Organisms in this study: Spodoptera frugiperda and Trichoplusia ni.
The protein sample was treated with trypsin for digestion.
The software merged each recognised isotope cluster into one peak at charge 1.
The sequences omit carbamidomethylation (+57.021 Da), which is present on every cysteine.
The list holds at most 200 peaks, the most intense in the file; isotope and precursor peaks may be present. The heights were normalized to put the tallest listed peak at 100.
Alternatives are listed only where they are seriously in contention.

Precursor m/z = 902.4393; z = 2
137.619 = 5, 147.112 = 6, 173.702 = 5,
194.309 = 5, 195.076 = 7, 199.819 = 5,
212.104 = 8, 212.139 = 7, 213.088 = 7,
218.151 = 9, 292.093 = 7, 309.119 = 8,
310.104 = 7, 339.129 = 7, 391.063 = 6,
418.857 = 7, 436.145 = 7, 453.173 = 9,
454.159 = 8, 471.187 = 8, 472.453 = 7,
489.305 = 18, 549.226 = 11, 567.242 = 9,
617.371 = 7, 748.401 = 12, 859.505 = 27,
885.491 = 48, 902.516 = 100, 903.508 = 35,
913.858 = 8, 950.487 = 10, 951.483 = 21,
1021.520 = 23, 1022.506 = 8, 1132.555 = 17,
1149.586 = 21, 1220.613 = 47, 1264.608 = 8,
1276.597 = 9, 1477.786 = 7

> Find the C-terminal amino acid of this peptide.
That is lysine (K).

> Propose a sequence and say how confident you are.
NPDGSLAQAAMMQSALAK
P(correct): 0.99

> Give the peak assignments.
147.112 [y1]; 195.076 [b2-NH3]; 212.104 [b2]; 213.088 [internal PD]; 218.151 [y2]; 309.119 [b3-H2O]; 310.104 [b3-NH3]; 453.173 [b5-H2O]; 454.159 [b5-NH3]; 471.187 [b5]; 489.305 [y5]; 567.242 [b6-NH3]; 617.371 [y6]; 748.401 [y7]; 950.487 [y9]; 1021.520 [y10]; 1132.555 [y11-NH3]; 1149.586 [y11]; 1220.613 [y12]